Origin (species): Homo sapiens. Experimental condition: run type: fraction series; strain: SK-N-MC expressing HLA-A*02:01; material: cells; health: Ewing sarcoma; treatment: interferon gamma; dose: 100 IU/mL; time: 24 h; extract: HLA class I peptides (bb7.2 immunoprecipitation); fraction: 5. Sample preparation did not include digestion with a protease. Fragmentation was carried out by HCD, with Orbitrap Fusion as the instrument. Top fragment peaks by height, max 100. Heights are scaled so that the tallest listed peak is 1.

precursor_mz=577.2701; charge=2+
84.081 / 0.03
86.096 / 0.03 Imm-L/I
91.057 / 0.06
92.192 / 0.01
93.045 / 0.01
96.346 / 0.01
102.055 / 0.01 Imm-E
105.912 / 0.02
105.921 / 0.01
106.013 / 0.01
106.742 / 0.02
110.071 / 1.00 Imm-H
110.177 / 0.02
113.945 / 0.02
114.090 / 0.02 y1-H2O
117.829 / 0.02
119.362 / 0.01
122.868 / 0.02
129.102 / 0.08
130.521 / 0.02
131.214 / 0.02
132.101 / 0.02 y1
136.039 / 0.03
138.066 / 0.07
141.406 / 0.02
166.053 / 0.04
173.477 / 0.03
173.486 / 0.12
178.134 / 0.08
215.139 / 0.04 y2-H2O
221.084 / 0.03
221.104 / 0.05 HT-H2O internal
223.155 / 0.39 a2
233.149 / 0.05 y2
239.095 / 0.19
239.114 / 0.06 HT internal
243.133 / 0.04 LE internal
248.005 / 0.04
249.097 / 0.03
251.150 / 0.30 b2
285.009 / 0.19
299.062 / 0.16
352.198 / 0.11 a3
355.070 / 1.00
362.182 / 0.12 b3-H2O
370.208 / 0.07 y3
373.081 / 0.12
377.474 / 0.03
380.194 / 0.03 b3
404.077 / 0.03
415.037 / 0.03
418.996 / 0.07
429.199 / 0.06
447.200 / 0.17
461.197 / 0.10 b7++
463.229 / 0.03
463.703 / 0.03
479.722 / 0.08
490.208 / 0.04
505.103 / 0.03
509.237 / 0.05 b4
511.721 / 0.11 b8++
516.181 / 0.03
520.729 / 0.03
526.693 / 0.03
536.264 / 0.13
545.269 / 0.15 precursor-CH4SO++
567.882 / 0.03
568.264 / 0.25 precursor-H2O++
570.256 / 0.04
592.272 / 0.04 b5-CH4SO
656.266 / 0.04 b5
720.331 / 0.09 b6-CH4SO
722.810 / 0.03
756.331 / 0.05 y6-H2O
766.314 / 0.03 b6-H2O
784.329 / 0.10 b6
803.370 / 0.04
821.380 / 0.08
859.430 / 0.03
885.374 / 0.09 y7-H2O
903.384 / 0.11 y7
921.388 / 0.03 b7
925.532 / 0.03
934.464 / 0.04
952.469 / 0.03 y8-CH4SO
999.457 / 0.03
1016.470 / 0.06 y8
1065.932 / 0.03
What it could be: {"HLEEM(ox)QHTI": "99%"}
Mods: oxidation on M5
Elemental formula: C48H76N14O17S
Precursor error: +2.0 ppm
Taxon: Homo sapiens
Measured neutral mass: 1152.526 Da
Residues the ladder does not order: none